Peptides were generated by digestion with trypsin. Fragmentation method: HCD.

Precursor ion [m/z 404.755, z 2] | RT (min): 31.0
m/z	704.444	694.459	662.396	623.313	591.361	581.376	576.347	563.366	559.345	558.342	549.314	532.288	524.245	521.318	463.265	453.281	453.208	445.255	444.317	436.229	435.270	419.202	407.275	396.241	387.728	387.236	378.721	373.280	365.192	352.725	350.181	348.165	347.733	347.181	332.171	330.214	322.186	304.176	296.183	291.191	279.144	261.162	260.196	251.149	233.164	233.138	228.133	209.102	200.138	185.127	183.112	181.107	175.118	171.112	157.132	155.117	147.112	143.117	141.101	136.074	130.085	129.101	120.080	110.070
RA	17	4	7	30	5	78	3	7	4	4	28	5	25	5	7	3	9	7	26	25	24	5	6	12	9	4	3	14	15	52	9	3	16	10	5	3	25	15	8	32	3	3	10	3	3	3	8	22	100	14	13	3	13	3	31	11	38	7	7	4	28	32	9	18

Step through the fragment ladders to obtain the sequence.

From precursor m/z 404.755 and charge 2+, the neutral mass comes to 807.495 Da.

y series, C-terminal end first, starting from the mass of water plus a proton (19.018):
y1 147.112: +128.094 = K
y2 260.196: +113.084 = L/I
y3 373.280: +113.084 = L/I
y4 444.317: +71.037 = A
y5 581.376: +137.059 = H
y6 694.459: +113.083 = L/I
Last y ion to whole peptide (MH+): 114.04 = N

b series, read from the N-terminus, beginning at a proton (1.007):
b2 228.133: +227.126 = perhaps A + R, or L/I + N, or Q + V (order unknown)
b3 365.192: +137.059 = H
b4 436.229: +71.037 = A
b5 549.314: +113.085 = L/I
b6 662.396: +113.082 = L/I
From the final b ion to the whole peptide (MH+ minus water): 128.10 = K

The peptide assignment is NIHALLK, for which the calculated mass is 807.497 Da. Caveat: nothing in these steps tells L from I.

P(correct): 99%
Fragment ions:
200.138  a_2
581.376  y_5
147.112  y_1
129.101  y_1-H2O
291.191  y_5++
157.132  int AL-CO
130.085  y_1-NH3
549.314  b_5
444.317  y_4
322.186  int IHA
436.229  b_4
435.270  int IHAL
209.102  int HA
110.070  imm(H)
347.733  y_6++
365.192  b_3
185.127  int AL
373.280  y_3
396.241  p-NH3++
260.196  y_2
347.181  b_3-H2O
228.133  b_2
662.396  b_6
521.318  a_5
532.288  b_5-NH3
419.202  b_4-NH3
694.459  y_6
181.107  int HA-CO
251.149  int IH
348.165  b_3-NH3